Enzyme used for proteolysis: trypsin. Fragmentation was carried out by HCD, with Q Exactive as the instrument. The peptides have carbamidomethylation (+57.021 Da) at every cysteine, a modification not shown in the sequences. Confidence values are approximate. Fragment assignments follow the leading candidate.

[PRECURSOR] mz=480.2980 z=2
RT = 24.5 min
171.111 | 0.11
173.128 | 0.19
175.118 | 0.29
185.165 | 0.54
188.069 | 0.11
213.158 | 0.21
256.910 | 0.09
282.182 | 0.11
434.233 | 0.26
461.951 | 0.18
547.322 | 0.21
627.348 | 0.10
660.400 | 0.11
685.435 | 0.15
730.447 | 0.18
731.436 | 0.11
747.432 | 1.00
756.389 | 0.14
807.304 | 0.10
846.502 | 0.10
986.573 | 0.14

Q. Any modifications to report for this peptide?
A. No, there is none to report.

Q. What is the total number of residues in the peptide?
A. The peptide is 9 residues long.

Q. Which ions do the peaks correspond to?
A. 175.118 y1+ +R; 434.233 y4+ +GTT; 547.322 y5+ +L; 660.400 y6+ +L; 747.432 y7+ +S; 846.502 y8+ +V; 213.158 b2+ +IV; 282.182 b3-H2O+; 185.165 a2+; 171.111 internal LG

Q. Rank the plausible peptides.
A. IVSLLGTTR
Conf.: firm